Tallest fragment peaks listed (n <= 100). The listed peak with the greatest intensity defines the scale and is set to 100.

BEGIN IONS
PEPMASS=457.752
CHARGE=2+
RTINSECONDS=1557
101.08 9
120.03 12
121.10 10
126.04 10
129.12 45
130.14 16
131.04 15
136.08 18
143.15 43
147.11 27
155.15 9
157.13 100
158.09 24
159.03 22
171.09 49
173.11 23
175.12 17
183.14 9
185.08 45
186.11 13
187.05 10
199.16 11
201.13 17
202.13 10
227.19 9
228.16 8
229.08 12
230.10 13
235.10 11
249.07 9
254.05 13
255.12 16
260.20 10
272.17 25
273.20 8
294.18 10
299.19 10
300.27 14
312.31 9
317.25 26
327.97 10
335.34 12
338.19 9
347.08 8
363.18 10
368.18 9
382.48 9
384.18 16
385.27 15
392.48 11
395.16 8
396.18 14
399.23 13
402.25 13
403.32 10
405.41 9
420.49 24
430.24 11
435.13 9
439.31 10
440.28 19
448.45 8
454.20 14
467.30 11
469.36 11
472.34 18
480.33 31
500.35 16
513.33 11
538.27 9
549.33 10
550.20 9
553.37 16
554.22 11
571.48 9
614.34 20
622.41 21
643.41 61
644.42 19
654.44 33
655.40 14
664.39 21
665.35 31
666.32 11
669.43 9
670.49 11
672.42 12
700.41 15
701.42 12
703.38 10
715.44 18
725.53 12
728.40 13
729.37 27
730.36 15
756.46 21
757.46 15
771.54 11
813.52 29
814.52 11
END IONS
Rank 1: TGIYYGLK - 99%
Elemental formula: C44H67N9O12
Theoretical neutral mass: 913.4909 Da
Matched intensity: 21%
Bond coverage: 7 of 7
Protein match: ATP-dependent 6-phosphofructokinase (pfkA, B8I6U8)
Location: 29-36
Measured neutral mass: 913.489 Da
Matched peaks:
  129.12 y1-H2O
  136.08 Imm-Y
  147.11 y1
  260.20 y2
  272.17 b3
  299.19 y3-H2O
  300.27 y3-NH3
  317.25 y3
  480.33 y4
  643.41 y5
  644.42 y5 13C
  756.46 y6
  813.52 y7
  814.52 y7 13C

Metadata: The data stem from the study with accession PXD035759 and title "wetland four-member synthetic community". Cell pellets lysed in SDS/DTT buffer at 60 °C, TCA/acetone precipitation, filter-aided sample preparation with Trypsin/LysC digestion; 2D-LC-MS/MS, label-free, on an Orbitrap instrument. Conditions of this sample: organism: Ruminiclostridium cellulolyticum + Desulfovibrio vulgaris + Methanospirillum hungatei + Methanosaeta concilii; strain: H10 + Hildenborough + JF-1 + GP6; material: cells (quad-culture cell pellet); medium: modified VM medium with 10 g/L cellulose. Enzyme: trypsin. These are HCD spectra acquired on LTQ Orbitrap Elite. Low-resolution MS/MS; allow 0.5 m/z on fragment masses.